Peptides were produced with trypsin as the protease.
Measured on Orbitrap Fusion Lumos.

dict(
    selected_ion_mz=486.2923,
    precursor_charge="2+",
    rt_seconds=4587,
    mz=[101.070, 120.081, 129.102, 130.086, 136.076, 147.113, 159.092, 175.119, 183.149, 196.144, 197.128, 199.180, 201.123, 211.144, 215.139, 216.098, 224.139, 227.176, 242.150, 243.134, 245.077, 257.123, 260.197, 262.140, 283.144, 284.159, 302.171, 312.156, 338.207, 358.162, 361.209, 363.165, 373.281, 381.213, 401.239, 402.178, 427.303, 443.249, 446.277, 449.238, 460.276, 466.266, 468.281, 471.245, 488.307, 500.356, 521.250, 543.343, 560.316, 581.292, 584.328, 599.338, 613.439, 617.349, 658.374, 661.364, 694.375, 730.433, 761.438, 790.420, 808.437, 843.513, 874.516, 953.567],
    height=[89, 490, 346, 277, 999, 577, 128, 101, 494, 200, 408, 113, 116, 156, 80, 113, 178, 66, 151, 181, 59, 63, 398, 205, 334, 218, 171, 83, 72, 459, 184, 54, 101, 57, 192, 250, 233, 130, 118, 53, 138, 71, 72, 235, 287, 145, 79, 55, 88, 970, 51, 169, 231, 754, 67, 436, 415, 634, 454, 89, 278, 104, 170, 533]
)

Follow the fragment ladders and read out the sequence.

The neutral mass of the precursor (m/z 486.2923, 2+) is 970.570 Da.

Here is the y series, read from the C-terminus and starting from water plus a proton (19.018):
y1 147.113: +128.095 = K
y2 260.197: +113.084 = L/I
y3 373.281: +113.084 = L/I
y4 488.307: +115.026 = D
y5 617.349: +129.042 = E
y6 730.433: +113.084 = L/I
y7 843.513: +113.080 = L/I
Subtract the last y ion from the whole peptide (MH+): 128.06 = Q

The peptide comes out as QLIEDIIK, calculated mass 970.570 Da. These steps cannot tell L from I.

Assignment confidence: almost certain
Annotation:
mz,ion
101.070,a1
129.102,y1-H2O
130.086,y1-NH3
147.113,y1
224.139,b2-H2O
242.150,b2
260.197,y2
338.207,b3-NH3
358.162,internal-IED
373.281,y3
466.266,b4-H2O
471.245,internal-LIED
488.307,y4
581.292,b5-H2O
599.338,y5-H2O
617.349,y5
694.375,b6-H2O
730.433,y6
808.437,b7-NH3
843.513,y7